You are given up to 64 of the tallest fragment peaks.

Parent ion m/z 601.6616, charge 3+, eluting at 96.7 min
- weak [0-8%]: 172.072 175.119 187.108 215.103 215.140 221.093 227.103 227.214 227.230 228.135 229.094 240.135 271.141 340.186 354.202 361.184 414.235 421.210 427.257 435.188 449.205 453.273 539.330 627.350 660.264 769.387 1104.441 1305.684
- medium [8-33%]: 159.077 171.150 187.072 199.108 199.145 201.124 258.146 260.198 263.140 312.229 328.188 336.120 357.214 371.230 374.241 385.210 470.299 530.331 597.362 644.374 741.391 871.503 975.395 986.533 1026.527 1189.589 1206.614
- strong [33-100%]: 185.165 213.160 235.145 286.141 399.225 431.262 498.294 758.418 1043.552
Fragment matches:
m/z 286.141: b(3)
m/z 431.262: y(4)
m/z 399.225: b(4)
m/z 1043.552: y(10)
m/z 213.160: internal VL
m/z 758.418: y(7)
m/z 185.165: internal VL-CO
m/z 498.294: b(5)
m/z 235.145: internal VY-CO
m/z 530.331: y(5)
m/z 644.374: y(6)
m/z 336.120: internal YGD
m/z 171.150: internal VV-CO
m/z 1206.614: y(11)
m/z 312.229: internal VLV
m/z 187.072: b(2)
m/z 260.198: y(2)
m/z 1026.527: y(10)-NH3
m/z 871.503: y(8)
m/z 199.145: internal VV
m/z 741.391: y(7)-NH3
m/z 371.230: a(4)
m/z 1189.589: y(11)-NH3
m/z 258.146: a(3)
m/z 986.533: y(9)
m/z 328.188: internal DVL
m/z 263.140: internal VY
m/z 357.214: y(3)-NH3
m/z 470.299: a(5)
m/z 597.362: b(6)
m/z 159.077: a(2)
m/z 374.241: y(3)
m/z 427.257: internal DVLV
m/z 221.093: internal YG
m/z 627.350: y(6)-NH3
m/z 229.094: internal NN
m/z 172.072: internal GN
m/z 435.188: internal VYGD
m/z 1305.684: y(12)
m/z 187.108: internal DV-CO
m/z 271.141: internal NVG
m/z 414.235: y(4)-NH3
m/z 228.135: internal LN
m/z 215.103: internal DV
m/z 449.205: internal YGDL
Call: ADVLVVYGDLNNVGNLK
Est. probability: 0.99
Monoisotopic mass: 1801.9574 Da; Error: +3.1 ppm; Bonds covered: 14 of 16; Protein: Dentin sialophosphoprotein (si:dkey-229d11.5, E9QHY5); Position in protein: 881-897; Protein's organism: Danio rerio; Observed mass: 1801.963 Da

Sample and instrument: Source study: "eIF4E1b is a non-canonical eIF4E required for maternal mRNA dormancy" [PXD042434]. organism=Danio rerio. Anti-GFP agarose immunoprecipitation from oocyte or embryo lysates, on-bead tryptic digestion; nanoLC (PepMap C18, 120 min gradient) on Orbitrap Exploris 480 or Orbitrap Eclipse with FAIMS, data-dependent acquisition. The proteins underwent trypsin digestion. MS/MS fragmentation: HCD.